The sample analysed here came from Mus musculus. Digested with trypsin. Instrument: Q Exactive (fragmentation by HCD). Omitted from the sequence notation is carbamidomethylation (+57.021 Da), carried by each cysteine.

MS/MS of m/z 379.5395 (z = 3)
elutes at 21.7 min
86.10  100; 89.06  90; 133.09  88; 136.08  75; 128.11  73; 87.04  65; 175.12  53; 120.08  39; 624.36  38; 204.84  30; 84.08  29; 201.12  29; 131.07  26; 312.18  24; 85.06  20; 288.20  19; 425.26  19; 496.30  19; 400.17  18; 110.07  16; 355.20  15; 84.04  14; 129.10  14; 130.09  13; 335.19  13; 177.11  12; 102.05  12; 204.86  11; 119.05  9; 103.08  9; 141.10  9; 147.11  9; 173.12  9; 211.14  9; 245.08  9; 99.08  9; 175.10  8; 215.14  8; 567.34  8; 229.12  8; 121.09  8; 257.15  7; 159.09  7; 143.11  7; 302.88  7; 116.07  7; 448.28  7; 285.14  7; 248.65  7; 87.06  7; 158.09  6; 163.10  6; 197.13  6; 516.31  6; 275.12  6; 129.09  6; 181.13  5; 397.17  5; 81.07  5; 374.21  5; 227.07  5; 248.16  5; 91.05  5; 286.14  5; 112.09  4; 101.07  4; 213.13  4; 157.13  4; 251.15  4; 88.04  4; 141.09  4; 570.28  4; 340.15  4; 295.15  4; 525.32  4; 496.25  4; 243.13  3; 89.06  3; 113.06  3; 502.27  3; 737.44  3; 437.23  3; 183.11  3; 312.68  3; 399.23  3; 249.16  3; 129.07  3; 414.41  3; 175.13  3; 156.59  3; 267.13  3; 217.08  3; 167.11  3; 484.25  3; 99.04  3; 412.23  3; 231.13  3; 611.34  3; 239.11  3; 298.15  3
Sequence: [Acetyl]-LEDLGAALHR (good)
Calculated monoisotopic mass: 1135.5986 Da | Precursor mass error: -1.7 ppm | Share of listed intensity explained: 34% | Bond coverage: 8 of 9 | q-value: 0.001 | Taxon: Mus musculus | Stretches of unproven order: L1-E2
Peak identities: 175.12: y1, 312.18: y2, 156.59: y2^2, 425.26: y3, 213.13: y3^2, 496.30: y4, 248.65: y4^2, 567.34: y5, 624.36: y6, 312.68: y6^2, 737.44: y7, 285.14: b2, 400.17: b3, 570.28: b5, 158.09: y1-NH3, 295.15: y2-NH3, 267.13: b2-H2O, 128.11: a1, 257.15: a2, 286.14: internal DLG, 84.04: immonium E-H2O, 86.10: immonium L/I, 88.04: immonium D, 102.05: immonium E, 110.07: immonium H, 112.09: immonium R-NH3